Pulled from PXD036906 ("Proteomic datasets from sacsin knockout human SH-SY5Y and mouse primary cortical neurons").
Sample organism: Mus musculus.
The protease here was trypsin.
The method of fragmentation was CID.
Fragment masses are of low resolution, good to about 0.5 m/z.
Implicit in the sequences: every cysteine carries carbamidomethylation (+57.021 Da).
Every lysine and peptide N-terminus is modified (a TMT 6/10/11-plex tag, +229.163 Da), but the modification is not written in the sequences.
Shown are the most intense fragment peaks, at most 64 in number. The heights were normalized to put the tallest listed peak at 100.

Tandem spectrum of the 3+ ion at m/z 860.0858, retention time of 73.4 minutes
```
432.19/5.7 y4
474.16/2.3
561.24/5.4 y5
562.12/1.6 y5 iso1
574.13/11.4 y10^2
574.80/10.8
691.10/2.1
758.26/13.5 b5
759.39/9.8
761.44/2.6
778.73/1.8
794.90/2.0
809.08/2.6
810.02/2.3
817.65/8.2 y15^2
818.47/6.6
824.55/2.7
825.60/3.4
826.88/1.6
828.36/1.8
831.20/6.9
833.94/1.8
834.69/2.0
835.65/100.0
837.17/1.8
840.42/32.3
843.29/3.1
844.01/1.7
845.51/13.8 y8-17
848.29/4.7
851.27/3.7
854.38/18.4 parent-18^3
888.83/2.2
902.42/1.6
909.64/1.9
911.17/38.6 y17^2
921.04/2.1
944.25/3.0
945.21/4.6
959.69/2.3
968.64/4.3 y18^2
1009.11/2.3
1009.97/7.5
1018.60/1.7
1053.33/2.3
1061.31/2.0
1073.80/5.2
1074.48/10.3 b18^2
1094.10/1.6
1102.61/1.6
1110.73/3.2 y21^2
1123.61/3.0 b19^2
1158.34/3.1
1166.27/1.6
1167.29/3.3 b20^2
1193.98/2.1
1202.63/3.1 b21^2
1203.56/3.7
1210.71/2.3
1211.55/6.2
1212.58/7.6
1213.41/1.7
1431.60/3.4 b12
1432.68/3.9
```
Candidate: ENGIN(deam)GELTSADRETAEEVSAR
ID confidence: 0.85
Other contenders: EN(deam)GINGELTSADRETAEEVSAR [0.15]
Same sequence; the site is what is uncertain.
Molecular formula: C101[13C]4H173N30[15N]O44; Monoisotopic mass: 2577.2357 Da; Precursor mass error: -0.1 ppm; Matched intensity: 34%; Backbone bonds with an ion: 10 of 21; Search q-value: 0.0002; Protein match: Microtubule-associated protein 2 (Map2, P20357); Protein positions: 72-93; Species: Mus musculus